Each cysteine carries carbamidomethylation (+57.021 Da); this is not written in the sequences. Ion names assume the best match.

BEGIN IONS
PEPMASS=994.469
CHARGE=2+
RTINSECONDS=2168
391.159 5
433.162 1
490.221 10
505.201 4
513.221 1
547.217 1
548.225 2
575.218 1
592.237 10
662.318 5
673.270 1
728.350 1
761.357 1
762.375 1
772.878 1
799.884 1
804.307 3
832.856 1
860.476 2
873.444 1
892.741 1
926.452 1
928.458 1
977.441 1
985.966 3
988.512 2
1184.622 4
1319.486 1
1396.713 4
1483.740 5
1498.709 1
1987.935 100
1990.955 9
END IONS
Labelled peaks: 1987.935 (precursor), 490.221 (y4), 592.237 (b5), 1483.740 (y14), 391.159 (b3), 662.318 (y6), 505.201 (b4), 1184.622 (y11), 1396.713 (y13), 985.966 (precursor-NH3^2), 804.307 (b7), 988.512 (y9), 928.458 (y17-H2O^2), 1498.709 (b14), 575.218 (b5-NH3)
Candidates, best first:
1) NEFNSPDPVQVVTAEQ(deam)GR | 0.85
2) other | 0.15
PTMs: deamidation on Q16
Monoisotopic mass: 1986.9283 Da
Cleavages seen: 7 of 17
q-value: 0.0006
Protein's organism: Caulobacter vibrioides
Neutral mass: 1986.923 Da
Order not fixed by the main ion series: N1-F3, P6-D7, P8-V9, Q10-V12, T13-A14, E15-R18

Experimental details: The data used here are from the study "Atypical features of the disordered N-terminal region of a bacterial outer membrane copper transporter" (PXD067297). Taxonomy: Caulobacter vibrioides NA1000. Sample details: strain: NA1000; medium: PYE. The proteins were cleaved with trypsin. MS instrument: timsTOF Pro.